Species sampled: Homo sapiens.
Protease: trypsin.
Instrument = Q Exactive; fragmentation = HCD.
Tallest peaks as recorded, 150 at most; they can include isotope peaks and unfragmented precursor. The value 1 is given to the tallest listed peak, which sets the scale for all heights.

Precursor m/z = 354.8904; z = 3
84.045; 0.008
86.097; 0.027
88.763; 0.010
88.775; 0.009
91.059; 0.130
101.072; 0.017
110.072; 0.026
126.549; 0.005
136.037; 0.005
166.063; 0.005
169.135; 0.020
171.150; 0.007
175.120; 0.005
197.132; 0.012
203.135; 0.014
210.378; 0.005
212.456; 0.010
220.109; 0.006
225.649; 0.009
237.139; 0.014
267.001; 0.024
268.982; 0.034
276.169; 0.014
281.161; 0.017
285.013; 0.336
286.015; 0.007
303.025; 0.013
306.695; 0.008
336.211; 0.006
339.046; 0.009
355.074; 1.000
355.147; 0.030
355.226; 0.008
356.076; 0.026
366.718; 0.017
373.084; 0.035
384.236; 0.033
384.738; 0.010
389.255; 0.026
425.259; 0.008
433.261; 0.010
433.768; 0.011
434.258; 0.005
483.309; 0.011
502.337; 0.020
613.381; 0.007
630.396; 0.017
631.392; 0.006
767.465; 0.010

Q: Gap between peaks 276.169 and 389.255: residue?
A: Gap of 113.086 observed, consistent with residue mass 113.084 for leucine or isoleucine (L/I).

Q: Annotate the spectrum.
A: 84.045 = immonium Q-NH3 | 86.097 = immonium L/I | 101.072 = immonium Q | 110.072 = immonium H | 169.135 = a2 | 175.120 = y1 | 197.132 = b2 | 276.169 = y2 | 281.161 = b5++ | 306.695 = y5-H2O++ | 384.236 = y6++ | 384.738 = y6++ iso1 | 389.255 = y3 | 425.259 = y7-NH3++ | 433.261 = b4 | 433.768 = y7++ | 483.309 = y8++ | 502.337 = y4 | 613.381 = y5-NH3 | 630.396 = y5 | 767.465 = y6

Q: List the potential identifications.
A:
1) PVVHQLLTR	99%